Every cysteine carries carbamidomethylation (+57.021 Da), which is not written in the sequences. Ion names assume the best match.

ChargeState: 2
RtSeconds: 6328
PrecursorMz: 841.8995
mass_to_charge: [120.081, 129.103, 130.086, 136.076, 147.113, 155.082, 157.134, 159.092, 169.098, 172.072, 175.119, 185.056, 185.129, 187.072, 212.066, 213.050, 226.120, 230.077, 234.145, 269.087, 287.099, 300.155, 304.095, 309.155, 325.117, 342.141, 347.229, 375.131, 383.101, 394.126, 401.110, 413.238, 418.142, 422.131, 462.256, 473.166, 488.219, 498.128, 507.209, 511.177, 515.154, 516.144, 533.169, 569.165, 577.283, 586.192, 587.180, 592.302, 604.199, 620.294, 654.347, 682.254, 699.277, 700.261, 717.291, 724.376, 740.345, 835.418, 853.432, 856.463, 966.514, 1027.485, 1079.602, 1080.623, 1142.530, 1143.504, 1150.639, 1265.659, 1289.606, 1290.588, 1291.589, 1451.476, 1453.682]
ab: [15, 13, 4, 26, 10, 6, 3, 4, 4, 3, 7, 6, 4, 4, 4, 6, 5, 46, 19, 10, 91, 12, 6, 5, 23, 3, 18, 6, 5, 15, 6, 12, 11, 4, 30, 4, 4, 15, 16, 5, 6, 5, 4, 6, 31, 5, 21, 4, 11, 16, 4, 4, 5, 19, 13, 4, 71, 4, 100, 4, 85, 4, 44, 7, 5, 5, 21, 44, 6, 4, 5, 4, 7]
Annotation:
147.113 → y(1)
234.145 → y(2)
347.229 → y(3)
462.256 → y(4)
577.283 → y(5)
740.345 → y(6)
853.432 → y(7)
966.514 → y(8)
1079.602 → y(9)
1150.639 → y(10)
1265.659 → y(11)
230.077 → b(2)
287.099 → b(3)
418.142 → b(4)
533.169 → b(5)
604.199 → b(6)
717.291 → b(7)
129.103 → y(1)-H2O
130.086 → y(1)-NH3
835.418 → y(7)-H2O
212.066 → b(2)-H2O
213.050 → b(2)-NH3
269.087 → b(3)-H2O
401.110 → b(4)-NH3
515.154 → b(5)-H2O
516.144 → b(5)-NH3
586.192 → b(6)-H2O
587.180 → b(6)-NH3
699.277 → b(7)-H2O
700.261 → b(7)-NH3
157.134 → internal AL-CO
172.072 → internal NG
185.129 → internal AL
187.072 → internal DA
300.155 → internal DAL
304.095 → internal GMD
375.131 → internal GMDA
394.126 → internal YDD
413.238 → internal DALI
507.209 → internal IYDD
136.076 → immonium Y
Rank 1: DNGMDALIIYDDLSK
Estimated confidence: 99%
Precursor error: -1.5 ppm
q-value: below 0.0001
Source protein: ATP synthase subunit alpha (atpA, A1B8N8)
Taxon: Paracoccus denitrificans
Residues whose order the peaks leave open: D1-N2

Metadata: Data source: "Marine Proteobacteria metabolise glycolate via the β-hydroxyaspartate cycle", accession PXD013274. Species of origin: Paracoccus denitrificans PD1222. Sample details: strain: PD1222; material: cells; time: mid-exponential phase; extract: SDS lysate, tryptic peptides (SP3). Proteins were digested with trypsin. Instrument | Q Exactive.